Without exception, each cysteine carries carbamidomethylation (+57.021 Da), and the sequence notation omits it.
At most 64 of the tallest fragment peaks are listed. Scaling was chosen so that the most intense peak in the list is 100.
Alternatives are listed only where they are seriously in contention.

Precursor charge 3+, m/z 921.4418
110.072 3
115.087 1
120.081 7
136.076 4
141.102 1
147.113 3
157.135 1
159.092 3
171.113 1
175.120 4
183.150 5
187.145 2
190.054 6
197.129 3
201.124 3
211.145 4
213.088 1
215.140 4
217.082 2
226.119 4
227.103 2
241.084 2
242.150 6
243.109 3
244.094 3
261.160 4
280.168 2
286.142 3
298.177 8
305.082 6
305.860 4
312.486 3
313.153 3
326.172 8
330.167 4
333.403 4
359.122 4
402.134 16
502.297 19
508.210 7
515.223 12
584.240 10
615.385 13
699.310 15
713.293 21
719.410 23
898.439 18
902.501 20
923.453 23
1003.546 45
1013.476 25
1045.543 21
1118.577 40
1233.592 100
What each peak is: 147.113 [y1], 502.297 [y4], 615.385 [y5], 902.501 [y8], 1003.546 [y9], 1118.577 [y10], 1233.592 [y11], 190.054 [b1], 305.082 [b2], 402.134 [b3], 515.223 [b4], 241.084 [b2-CH4SO], 584.240 [b5-H2O], 713.293 [b6-H2O], 183.150 [internal PL-CO], 187.145 [internal LT-CO], 197.129 [internal LT-H2O], 201.124 [internal LS], 211.145 [internal PL], 213.088 [internal DP], 215.140 [internal LT], 217.082 [internal SE], 242.150 [internal LQ], 243.109 [internal NQ], 244.094 [internal QD], 280.168 [internal PLS-H2O], 298.177 [internal PLS], 326.172 [internal DPL], 330.167 [internal LSE], 359.122 [internal QDD]
Sequences that fit:
1. (ac)-M(ox)DPLSELQDDLTLDDTSEALNQLK (90%)
Theoretical neutral mass: 2761.2852 Da; Precursor mass error: +6.7 ppm; Intensity explained: 67%; Bonds covered: 11 of 23; Protein: Rho GTPase-activating protein 1 (ARHGAP1, Q07960)

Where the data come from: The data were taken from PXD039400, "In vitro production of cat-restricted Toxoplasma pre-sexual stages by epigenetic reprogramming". Species in the dataset: Homo sapiens and Toxoplasma gondii RH. Recorded for this sample: strain: RH AP2XII-1 mAID / AP2XI-2 mAID; material: infected human foreskin fibroblast cells; genotype: AP2XII-1 and AP2XI-2 conditional double knockdown (auxin-inducible degron); treatment: indole-3-acetic acid (AP2 depletion); time: 48 h; medium: DMEM with 10% fetal bovine serum. Digest: trypsin. Measured on Q Exactive HF.